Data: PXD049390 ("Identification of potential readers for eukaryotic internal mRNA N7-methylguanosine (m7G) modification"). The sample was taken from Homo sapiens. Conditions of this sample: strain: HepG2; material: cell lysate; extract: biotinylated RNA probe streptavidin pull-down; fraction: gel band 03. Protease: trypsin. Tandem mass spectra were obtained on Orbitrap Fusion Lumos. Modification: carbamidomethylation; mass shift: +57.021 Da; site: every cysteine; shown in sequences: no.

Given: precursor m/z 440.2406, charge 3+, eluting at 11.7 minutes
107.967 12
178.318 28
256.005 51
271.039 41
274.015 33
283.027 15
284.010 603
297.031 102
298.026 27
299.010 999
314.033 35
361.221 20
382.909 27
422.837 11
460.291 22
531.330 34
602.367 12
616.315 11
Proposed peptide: RSEKDTAAVVSR
Match confidence: fairly high, 90%
Precursor error: -0.1 ppm
Share of listed intensity explained: 5%
Bond coverage: 5 of 11
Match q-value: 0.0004
Protein's organism: Homo sapiens
Neutral mass: 1317.700 Da
Assignments: 361.221 [y3+], 460.291 [y4+], 531.330 [y5+], 602.367 [y6+], 616.315 [b5+]